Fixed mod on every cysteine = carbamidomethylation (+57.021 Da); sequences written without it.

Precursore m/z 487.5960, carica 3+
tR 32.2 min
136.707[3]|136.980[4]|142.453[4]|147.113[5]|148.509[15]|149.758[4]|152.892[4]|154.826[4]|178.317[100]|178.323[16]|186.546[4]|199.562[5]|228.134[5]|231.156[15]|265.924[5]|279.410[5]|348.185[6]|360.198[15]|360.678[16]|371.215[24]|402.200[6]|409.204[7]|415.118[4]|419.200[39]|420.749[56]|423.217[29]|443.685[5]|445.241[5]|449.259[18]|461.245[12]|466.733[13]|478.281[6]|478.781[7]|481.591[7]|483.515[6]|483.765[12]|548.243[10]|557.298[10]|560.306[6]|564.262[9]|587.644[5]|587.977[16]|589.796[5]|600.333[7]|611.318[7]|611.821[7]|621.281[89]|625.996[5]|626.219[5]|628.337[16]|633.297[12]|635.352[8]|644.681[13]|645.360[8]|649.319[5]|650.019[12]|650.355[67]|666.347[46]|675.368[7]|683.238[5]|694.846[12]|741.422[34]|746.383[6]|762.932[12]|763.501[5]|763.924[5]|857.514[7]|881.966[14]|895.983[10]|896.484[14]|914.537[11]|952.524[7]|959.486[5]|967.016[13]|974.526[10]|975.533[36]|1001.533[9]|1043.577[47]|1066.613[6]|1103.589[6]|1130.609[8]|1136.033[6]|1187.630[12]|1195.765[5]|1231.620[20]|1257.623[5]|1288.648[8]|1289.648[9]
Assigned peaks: 147.113 = y1; 348.185 = y4; 564.262 = y6; 621.281 = y7; 360.678 = y8 2+; 419.200 = z5; 548.243 = z6; 1001.533 = z11; 1231.620 = z13; 1288.648 = z14; 557.298 = b5; 628.337 = b6; 741.422 = b7; 371.215 = b7 2+; 420.749 = b8 2+; 449.259 = b9 2+; 1257.623 = b13; 231.156 = c2; 360.198 = c3; 461.245 = c4; 645.360 = c6; 857.514 = c8; 914.537 = c9; 1043.577 = c10; 1130.609 = c11; 1187.630 = c12; 666.347 = c14 2+; 1103.589 = z12+H; 1289.648 = z14+H; 611.318 = b6-NH3; 649.319 = b14-NH3 2+; 481.591 = precursor-H2O 3+
Likeliest peptide: RGETIALVGESGSGK
P(correct): 50%
Could also be: RGETLALVGESGSGK (50%)
The sequence fits with Ile and with Leu.
Neutral mass: 1459.766 Da

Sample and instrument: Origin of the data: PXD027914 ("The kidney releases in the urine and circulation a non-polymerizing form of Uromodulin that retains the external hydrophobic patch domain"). The sample: organism: Homo sapiens; method: Orbitrap Fusion Lumos, trypsin digest, EThcD. Digestion enzyme: trypsin. These are EThcD spectra.